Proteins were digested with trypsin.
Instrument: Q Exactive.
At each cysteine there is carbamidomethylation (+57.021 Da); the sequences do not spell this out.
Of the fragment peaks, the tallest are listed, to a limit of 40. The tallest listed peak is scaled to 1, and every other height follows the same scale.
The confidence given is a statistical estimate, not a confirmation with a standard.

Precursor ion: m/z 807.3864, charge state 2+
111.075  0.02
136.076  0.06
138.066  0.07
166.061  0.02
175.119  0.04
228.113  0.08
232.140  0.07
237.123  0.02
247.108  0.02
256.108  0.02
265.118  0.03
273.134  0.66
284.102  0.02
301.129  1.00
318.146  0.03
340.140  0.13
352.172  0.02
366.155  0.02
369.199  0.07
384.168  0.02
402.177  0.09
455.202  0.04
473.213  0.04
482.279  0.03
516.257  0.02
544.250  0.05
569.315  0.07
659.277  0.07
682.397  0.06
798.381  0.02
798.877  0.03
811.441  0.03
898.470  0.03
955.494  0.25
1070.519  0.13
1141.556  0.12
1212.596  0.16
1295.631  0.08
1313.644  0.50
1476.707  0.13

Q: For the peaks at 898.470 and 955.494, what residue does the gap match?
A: With a residue mass of 57.021, glycine (G) matches the gap of 57.024.

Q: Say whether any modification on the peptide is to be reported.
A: No reportable modification.

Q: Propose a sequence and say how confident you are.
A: HYTAADGSEISLHGR
Match probability: 0.99

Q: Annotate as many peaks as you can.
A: 136.076 imm. Y, 175.119 y1, 232.140 y2, 237.123 internal YT-CO, 247.108 internal YT-H2O, 265.118 internal YT, 273.134 a2, 301.129 b2, 352.172 y3-NH3, 369.199 y3, 384.168 b3-H2O, 402.177 b3, 455.202 b4-H2O, 473.213 b4, 482.279 y4, 516.257 a5, 544.250 b5, 569.315 y5, 659.277 b6, 682.397 y6, 798.381 prec-H2O²⁺, 798.877 prec-NH3²⁺, 811.441 y7, 898.470 y8, 955.494 y9, 1070.519 y10, 1141.556 y11, 1212.596 y12, 1295.631 y13-H2O, 1313.644 y13, 1476.707 y14